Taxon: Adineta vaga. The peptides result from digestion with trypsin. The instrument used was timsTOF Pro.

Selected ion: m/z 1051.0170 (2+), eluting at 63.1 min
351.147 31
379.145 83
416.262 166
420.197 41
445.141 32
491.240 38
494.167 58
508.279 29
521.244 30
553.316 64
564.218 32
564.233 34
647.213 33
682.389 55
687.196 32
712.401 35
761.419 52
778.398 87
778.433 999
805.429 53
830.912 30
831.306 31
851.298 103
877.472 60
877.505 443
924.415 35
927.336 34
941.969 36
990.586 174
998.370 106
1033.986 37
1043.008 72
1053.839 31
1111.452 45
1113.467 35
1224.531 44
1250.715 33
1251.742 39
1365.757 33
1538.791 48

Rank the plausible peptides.
1) AFC[Carbamidomethyl]NADGDFLIVPQHGALR	firm

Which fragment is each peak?
* 416.262 = y4
* 553.316 = y5
* 778.433 = y7
* 877.505 = y8
* 990.586 = y9
* 1250.715 = y11
* 1365.757 = y12
* 941.969 = y17^2
* 379.145 = b3
* 564.218 = b5
* 851.298 = b8
* 998.370 = b9
* 1111.452 = b10
* 1224.531 = b11
* 761.419 = y7-NH3
* 351.147 = a3
* 420.197 = PQHG internal
* 491.240 = PQHGA internal

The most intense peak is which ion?
m/z: 778.433 | Ion: y7 | Description: the last 7 residues (PQHGALR), charge 1+

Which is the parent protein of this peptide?
Homogentisate 1,2-dioxygenase (IZO911_LOCUS27381, A0A814URU8, Adineta steineri), residues 151 to 169; the same sequence is also encoded elsewhere (other genes: 4).

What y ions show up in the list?
y4, y5, y7, y8, y9, y11, y12 and y17.

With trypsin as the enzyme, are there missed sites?
None.